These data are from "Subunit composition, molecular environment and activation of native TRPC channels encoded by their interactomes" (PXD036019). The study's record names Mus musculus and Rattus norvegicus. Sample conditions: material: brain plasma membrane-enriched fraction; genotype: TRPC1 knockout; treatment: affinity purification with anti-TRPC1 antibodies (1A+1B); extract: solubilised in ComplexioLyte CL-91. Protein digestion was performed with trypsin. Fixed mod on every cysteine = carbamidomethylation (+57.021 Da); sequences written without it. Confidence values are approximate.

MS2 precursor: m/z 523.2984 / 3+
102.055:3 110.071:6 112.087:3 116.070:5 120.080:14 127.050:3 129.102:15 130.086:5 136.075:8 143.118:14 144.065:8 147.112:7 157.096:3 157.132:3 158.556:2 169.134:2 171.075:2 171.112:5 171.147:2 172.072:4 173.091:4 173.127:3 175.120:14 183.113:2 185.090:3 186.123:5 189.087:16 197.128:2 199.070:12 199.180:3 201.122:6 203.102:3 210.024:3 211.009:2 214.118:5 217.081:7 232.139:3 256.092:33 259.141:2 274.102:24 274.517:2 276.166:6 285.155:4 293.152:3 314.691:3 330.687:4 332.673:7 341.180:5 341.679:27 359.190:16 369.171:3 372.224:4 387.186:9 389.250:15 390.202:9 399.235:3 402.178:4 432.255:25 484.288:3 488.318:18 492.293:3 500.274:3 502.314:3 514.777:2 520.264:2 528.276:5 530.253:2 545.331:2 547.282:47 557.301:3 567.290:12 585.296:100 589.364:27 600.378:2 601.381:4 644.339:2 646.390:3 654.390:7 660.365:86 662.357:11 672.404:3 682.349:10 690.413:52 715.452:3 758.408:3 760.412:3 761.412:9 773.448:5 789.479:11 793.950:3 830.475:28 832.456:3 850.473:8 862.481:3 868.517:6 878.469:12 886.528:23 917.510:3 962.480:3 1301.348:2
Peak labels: y1 (175.120), y2 (276.166), y3 (389.250), y4 (488.318), y5 (589.364), y6 (690.413), y7 (789.479), y8 (886.528), y9(2+) (492.293), b3 (399.235), b4 (528.276), b5 (585.296), b5(2+) (293.152), b6 (682.349), b6(2+) (341.679), b7(2+) (390.202), b8 (878.469), y2-17 (259.141), y3-17 (372.224), y3-18(2+) (186.123), y6-18 (672.404), y8-18 (868.517), b5-18 (567.290), b6-18(2+) (332.673), a4 (500.274), a5 (557.301), a8 (850.473), int(PV-28) (169.134), int(VT-28) (173.127), int(VT-18) (183.113), int(TT-18) (185.090), int(PV) (197.128), int(VT) (201.122), int(TT) (203.102), immonium E (102.055), immonium R-17 (112.087)
Leading candidate: RLEEGPPVTTVLTR
ID confidence: secure, 99%
Modifications: none | Molecular formula: C68H118N20O22 | Monoisotopic mass: 1566.8730 Da | Error: +0.3 ppm | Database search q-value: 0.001 | Measured neutral mass: 1566.873 Da